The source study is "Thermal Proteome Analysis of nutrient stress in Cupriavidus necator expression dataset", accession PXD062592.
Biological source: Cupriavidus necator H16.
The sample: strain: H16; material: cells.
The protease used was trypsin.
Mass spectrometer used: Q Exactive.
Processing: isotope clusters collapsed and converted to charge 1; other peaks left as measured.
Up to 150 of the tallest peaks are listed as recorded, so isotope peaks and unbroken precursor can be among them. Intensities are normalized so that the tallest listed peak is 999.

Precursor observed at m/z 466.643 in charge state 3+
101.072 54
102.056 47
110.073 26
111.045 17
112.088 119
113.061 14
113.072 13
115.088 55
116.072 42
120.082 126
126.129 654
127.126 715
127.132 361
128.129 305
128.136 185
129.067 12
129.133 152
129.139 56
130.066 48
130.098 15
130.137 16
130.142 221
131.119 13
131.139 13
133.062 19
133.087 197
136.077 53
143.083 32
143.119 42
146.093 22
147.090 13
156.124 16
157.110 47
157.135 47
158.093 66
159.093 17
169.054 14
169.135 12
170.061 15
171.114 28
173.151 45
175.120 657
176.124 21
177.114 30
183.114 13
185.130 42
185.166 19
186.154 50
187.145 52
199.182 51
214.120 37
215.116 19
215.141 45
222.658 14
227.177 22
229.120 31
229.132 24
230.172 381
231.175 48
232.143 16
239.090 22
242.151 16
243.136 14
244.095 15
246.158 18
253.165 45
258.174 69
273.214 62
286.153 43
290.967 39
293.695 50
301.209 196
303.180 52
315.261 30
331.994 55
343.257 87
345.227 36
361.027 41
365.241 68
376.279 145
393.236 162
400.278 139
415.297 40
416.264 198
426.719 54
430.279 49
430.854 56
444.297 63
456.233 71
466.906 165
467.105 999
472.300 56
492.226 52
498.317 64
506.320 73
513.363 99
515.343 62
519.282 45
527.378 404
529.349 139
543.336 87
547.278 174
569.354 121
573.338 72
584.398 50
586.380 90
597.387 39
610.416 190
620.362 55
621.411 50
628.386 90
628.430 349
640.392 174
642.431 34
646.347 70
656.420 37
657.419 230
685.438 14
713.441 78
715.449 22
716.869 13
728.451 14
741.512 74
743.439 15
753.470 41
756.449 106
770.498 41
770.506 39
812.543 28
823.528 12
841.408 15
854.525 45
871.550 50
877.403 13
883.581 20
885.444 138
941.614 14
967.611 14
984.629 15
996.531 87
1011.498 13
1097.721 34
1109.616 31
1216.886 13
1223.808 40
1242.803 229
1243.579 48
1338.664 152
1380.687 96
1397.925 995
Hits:
1) (+229.16)-ALLTIAAAIRR: near certain
Modifications: a TMT 6/10/11-plex tag on the N-terminus | Explained intensity: 53% | Bonds covered: 9 of 10
Fragment assignments: imm. R-NH3 112.088; reporter 126.129; reporter 127.126; reporter 127.132; reporter 128.129; reporter 128.136; reporter 129.133; reporter 129.139; reporter 130.137; reporter 130.142; reporter 131.139; y1-H2O 157.110; y1-NH3 158.093; y1 175.120; y1 isotope 176.124; internal AAA 214.120; y3++ 222.658; cleaved tag 230.172; cleaved tag isotope 231.175; y4++ 258.174; a1 273.214; y5++ 293.695; b1 301.209; y4-NH3 498.317; y4 515.343; b3 527.378; y5-NH3 569.354; y5 586.380; b4-H2O 610.416; b4 628.430; y6-NH3 640.392; y6 657.419; b5 741.512; y7-NH3 753.470; y7 770.498; b6 812.543; y8-NH3 854.525; y8 871.550; b7 883.581; y9-NH3 967.611; y9 984.629; y10 1097.721; b10 1223.808; precursor 1397.925